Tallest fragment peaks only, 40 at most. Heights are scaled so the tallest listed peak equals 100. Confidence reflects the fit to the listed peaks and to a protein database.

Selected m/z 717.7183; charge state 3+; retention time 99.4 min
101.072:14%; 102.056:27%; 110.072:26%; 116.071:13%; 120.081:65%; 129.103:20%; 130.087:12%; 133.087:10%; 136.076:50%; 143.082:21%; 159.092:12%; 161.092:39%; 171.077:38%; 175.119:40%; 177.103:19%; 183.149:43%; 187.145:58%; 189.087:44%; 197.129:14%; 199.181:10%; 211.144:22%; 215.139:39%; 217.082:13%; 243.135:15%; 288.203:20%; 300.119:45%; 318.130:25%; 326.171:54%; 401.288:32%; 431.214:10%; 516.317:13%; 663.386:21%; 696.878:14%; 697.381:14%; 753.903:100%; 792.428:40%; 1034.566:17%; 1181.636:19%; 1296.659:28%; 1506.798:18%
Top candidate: TSELTLPLDFK[+114.0429]EFDLLR [99%]
Precursor error: +3.3 ppm; Bond coverage: 13 of 16; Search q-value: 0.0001; Species: Homo sapiens; Measured neutral mass: 2150.133 Da; Order taken from the database: T1-S2, T5-L6, P7-L8
Annotated peaks: immonium E at 102.056, immonium F at 120.081, a2 at 161.092, b2-H2O at 171.077, y1 at 175.119, internal-LP-CO at 183.149, internal-LT-CO at 187.145, b2 at 189.087, internal-LT-H2O at 197.129, internal-LP at 211.144, internal-LT at 215.139, internal-SE at 217.082, internal-EL at 243.135, y2 at 288.203, b3-H2O at 300.119, b3 at 318.130, internal-PLD at 326.171, y3 at 401.288, b4 at 431.214, y4 at 516.317, y5 at 663.386, y11^2+ at 753.903, y6 at 792.428, y7 at 1034.566, y8 at 1181.636, y9 at 1296.659, y11 at 1506.798

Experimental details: The origin of the sample is Homo sapiens. Recorded for this sample: strain: U2OS; material: cells; treatment: MG132 (proteasome inhibitor); dose: 10 µM; time: 4 h; medium: DMEM with 10% fetal bovine serum; extract: diGly (K-ε-GG) antibody enrichment; fraction: pool P2. Protease: trypsin. Data were collected with HCD fragmentation on Q Exactive.